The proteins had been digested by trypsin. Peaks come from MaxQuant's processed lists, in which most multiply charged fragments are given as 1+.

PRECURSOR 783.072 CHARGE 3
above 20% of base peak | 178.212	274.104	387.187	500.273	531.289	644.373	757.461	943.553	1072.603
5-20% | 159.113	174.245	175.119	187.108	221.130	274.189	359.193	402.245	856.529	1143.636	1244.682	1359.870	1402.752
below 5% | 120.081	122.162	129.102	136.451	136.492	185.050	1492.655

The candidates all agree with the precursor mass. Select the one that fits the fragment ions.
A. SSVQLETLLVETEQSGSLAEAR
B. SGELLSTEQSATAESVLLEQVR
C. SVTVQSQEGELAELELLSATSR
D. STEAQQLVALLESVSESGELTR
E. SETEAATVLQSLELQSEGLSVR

B, peptide SGELLSTEQSATAESVLLEQVR. A count of matched b and y ions gives 1 for A, 15 for B, 2 for C, 1 for D and 2 for E.

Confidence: 0.99
Ions assigned: y1 175.12 | y2 274.19 | y3 402.25 | y4 531.29 | y5 644.37 | y6 757.46 | y7 856.53 | y8 943.55 | y9 1072.60 | y10 1143.64 | y11 1244.68 | y13 1402.75 | b3 274.10 | b4 387.19 | b5 500.27 | a4 359.19 | internal SV-CO 159.11 | internal SV 187.11